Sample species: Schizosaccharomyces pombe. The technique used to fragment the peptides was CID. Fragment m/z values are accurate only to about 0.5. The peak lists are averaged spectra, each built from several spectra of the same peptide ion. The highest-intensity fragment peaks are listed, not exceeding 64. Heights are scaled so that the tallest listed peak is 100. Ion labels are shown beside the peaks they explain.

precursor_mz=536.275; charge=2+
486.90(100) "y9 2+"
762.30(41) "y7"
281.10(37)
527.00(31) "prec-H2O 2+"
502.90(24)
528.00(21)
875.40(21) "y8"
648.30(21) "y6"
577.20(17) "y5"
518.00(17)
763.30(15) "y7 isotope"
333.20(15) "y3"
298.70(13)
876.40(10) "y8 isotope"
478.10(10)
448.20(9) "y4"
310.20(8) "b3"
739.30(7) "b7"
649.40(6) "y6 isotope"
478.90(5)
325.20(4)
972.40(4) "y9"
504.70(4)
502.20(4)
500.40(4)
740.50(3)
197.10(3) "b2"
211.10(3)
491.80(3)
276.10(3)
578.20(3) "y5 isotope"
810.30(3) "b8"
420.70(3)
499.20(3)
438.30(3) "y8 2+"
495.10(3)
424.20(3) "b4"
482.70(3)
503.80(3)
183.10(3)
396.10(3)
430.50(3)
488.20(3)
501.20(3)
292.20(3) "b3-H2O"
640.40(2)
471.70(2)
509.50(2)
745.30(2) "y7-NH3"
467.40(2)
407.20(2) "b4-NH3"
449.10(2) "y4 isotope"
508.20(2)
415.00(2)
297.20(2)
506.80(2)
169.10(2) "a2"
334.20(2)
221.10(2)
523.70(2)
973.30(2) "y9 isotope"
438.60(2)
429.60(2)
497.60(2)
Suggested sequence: VPLNAEDASR 99%
Modified residues: none; Formula: C44H74N14O17; Calculated monoisotopic mass: 1070.5356 Da; Intensity explained: 61%; Source protein: Ubiquitin carboxyl-terminal hydrolase 15 (ubp15, Q9UTT1); Residues: 964-973; Species: Schizosaccharomyces pombe